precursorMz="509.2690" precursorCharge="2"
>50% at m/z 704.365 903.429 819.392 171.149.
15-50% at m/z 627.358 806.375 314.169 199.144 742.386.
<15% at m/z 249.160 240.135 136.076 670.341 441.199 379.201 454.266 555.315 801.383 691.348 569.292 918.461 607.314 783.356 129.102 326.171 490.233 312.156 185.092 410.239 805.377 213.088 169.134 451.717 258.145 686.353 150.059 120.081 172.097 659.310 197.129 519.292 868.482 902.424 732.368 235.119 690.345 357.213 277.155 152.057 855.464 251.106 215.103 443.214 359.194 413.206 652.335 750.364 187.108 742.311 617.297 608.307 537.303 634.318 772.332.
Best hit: VVDPVEKTM, high, 99%
Modified residues: none; Elemental formula: C44H76N10O15S; Calculated monoisotopic mass: 1016.5212 Da; Share of listed intensity explained: 59%; Backbone bonds with an ion: 7 of 8; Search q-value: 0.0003; Protein match: PRELI domain containing protein 3B (PRELID3B, Q9Y3B1); Position in protein: 83-91; Organism: Homo sapiens
Fragment matches:
y6	704.37
y7	819.39
a2	171.15
b3	314.17
b2	199.14
internal EK-18	240.14
internal DPVE	441.20
y3	379.20
internal PVEK	454.27
internal PVEKT	555.32
y7-18	801.38
y8	918.46
y5	607.31
internal PVE	326.17
y4-18	490.23
internal VDP	312.16
internal DP-28	185.09
internal DP	213.09
internal PV-28	169.13
internal EK	258.15
y6-18	686.35
y1	150.06
internal PV	197.13
b8	868.48
internal VEK	357.21
y2	251.11
internal VD	215.10
internal EKT	359.19
internal VD-28	187.11

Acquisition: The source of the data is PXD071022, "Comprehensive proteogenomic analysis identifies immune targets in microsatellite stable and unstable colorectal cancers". This one is from Homo sapiens. No protease was added before measurement. MS instrument: Orbitrap Ascend.